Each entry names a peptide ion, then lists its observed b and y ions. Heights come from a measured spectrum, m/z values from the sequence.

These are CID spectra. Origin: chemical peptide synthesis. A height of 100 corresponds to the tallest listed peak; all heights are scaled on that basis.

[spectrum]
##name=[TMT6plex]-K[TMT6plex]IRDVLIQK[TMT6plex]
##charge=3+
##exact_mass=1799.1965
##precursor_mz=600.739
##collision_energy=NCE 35
       m/z height [%] Annotation
================================
   252.671        6.0       y2++
   294.218        3.0       b1++
   309.213        1.0       y3++
   350.760        5.0       b2++
   376.276       45.0        y1+
   415.289        6.0       y5++
   428.810       16.0       b3++
   472.803        6.0       y6++
   486.324      100.0       b4++
   504.334       38.0        y2+
   535.858       11.0       b5++
   550.853        5.0       y7++
   587.428       15.0        b1+
   592.400       41.0       b6++
   607.395        6.0       y8++
   617.418       24.0        y3+
   648.942       20.0       b7++
   700.512        5.0        b2+
   712.971       40.0       b8++
   730.502       15.0        y4+
   829.571       51.0        y5+
   856.613        3.0        b3+
   944.598       11.0        y6+
   971.640        8.0        b4+
  1183.793        2.0        b6+
  1296.877        3.0        b7+

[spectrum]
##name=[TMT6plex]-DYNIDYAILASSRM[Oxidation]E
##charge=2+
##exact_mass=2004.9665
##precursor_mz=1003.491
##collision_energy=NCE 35
       m/z height [%] Annotation
================================
   345.197       11.0        b1+
   451.197        1.0        y3+
   508.260        6.0        b2+
   538.229        2.0        y4+
   622.303       14.0        b3+
   625.261        6.0        y5+
   636.300        1.0      y11++
   692.842        2.0      y12++
   696.298        7.0        y6+
   735.387       15.0        b4+
   749.864        3.0      y13++
   809.382       18.0        y7+
   831.396        7.0      y14++
   850.414      100.0        b5+
   856.446       58.0      b13++
   922.466       11.0        y8+
   929.964       48.0      b14++
   993.503        2.0        y9+
  1013.478        8.0        b6+
  1084.515       20.0        b7+
  1156.567       44.0       y10+
  1197.599       23.0        b8+
  1271.594       11.0       y11+
  1310.683       16.0        b9+
  1381.720       10.0       b10+
  1384.678        6.0       y12+
  1468.752        2.0       b11+
  1498.721        4.0       y13+
  1661.784        8.0       y14+

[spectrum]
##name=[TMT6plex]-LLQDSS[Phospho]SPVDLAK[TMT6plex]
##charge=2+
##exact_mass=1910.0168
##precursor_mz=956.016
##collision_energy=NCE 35
       m/z height [%] Annotation
================================
   343.254       17.9        b1+
   376.276       85.7        y1+
   447.313       17.9        y2+
   456.338       21.4        b2+
   479.792        3.6       y7++
   560.397       67.8        y3+
   563.291        3.6       y8++
   584.397       14.3        b3+
   606.807       10.7       y9++
   664.321       10.7      y10++
   675.424       21.4        y4+
   699.424       75.0        b4+
   728.350       17.9      y11++
   774.492       14.3        y5+
   784.892       21.4      y12++
   786.456       28.6        b5+
   871.545      100.0        y6+
   958.577        3.6        y7+
  1040.486       25.0        b7+
  1125.575       14.3        y8+
  1137.539       14.3        b8+
  1212.607       25.0        y9+
  1236.607       10.7        b9+
  1327.634        7.1       y10+
  1351.634       28.6       b10+
  1455.693        7.1       y11+
  1464.719       10.7       b11+
  1535.756       14.3       b12+
  1568.777        7.1       y12+

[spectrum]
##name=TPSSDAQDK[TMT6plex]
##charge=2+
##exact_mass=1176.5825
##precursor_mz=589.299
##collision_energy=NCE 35
       m/z height [%] Annotation
================================
   199.108       23.0        b2+
   286.140       11.0        b3+
   345.703        4.0       y4++
   373.172        9.0        b4+
   376.276       85.0        y1+
   403.216        4.0       y5++
   446.732        2.0       y6++
   488.199       45.0        b5+
   490.248       30.0       y7++
   491.303      100.0        y2+
   538.775       81.0       y8++
   559.236       35.0        b6+
   619.361       80.0        y3+
   687.294       17.0        b7+
   690.398       65.0        y4+
   802.321       33.0        b8+
   805.425       38.0        y5+
   892.457       40.0        y6+
   979.489       42.0        y7+